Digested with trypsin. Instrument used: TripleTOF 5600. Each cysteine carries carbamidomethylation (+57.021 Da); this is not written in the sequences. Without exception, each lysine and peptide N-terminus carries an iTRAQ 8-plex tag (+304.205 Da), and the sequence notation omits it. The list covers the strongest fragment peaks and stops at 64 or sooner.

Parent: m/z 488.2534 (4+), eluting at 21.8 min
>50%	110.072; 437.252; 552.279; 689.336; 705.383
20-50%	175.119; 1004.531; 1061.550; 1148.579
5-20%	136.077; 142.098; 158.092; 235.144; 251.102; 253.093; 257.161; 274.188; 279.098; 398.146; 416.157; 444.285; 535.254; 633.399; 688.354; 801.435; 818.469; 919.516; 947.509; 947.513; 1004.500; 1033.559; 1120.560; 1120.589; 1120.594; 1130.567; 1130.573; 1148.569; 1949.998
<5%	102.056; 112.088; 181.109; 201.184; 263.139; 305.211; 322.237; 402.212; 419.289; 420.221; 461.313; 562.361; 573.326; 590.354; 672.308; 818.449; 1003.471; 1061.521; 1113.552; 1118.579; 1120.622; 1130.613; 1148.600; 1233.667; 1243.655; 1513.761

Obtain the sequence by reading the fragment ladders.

The 4+ precursor ion, m/z 488.2534, has neutral mass 1948.984 Da.

Series: y; read from: C-terminus; start: water plus a proton (19.018):
y1 175.119: +156.101 = R
y2 274.188: +99.069 = V
y3 437.252: +163.064 = Y
y4 552.279: +115.027 = D
y5 689.336: +137.057 = H
What remains between the final y ion and the whole peptide (MH+)? 1260.66 = a stretch of undetermined residues

Reading the b ions from the N-terminus, with a proton (1.007) as the start:
b1 461.313: +460.306 = R with the terminal +304.21
b2 590.354: +129.041 = E
b3 705.383: +115.029 = D
b4 818.469: +113.086 = L/I
b5 947.509: +129.040 = E
b6 1004.531: +57.022 = G
b7 1061.550: +57.019 = G
b8 1148.579: +87.029 = S
b? 1513.761: +365.182 = a stretch of undetermined residues
Going from the last b ion to the whole peptide (MH+ minus water): 418.22 = a stretch of undetermined residues

From b 1148.579, y 689.336 and the neutral mass: 113.08 = L/I

With a calculated mass of 1948.991 Da, REDLEGGSLHDYVR is the matched peptide. The ladders do not distinguish L from I.

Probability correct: 0.99
Fragment annotation: 102.056 [E immonium], 110.072 [H immonium], 112.088 [R-NH3 immonium], 136.077 [Y immonium], 158.092 [y1-NH3], 175.119 [y1], 235.144 [YV-CO internal], 251.102 [DY-CO internal], 253.093 [HD internal], 257.161 [y2-NH3], 263.139 [YV internal], 274.188 [y2], 279.098 [DY internal], 305.211 [tag ion], 416.157 [HDY internal], 420.221 [y3-NH3], 437.252 [y3], 461.313 [b1], 535.254 [y4-NH3], 552.279 [y4], 562.361 [a2], 573.326 [b2-NH3], 590.354 [b2], 672.308 [y5-NH3], 688.354 [b3-NH3], 689.336 [y5], 705.383 [b3], 801.435 [b4-NH3], 818.469 [b4], 919.516 [a5], 947.509 [b5], 1004.531 [b6], 1033.559 [a7], 1061.550 [b7], 1120.589 [a8], 1130.573 [b8-H2O], 1148.579 [b8], 1243.655 [b9-H2O], 1513.761 [b11], 1949.998 [parent]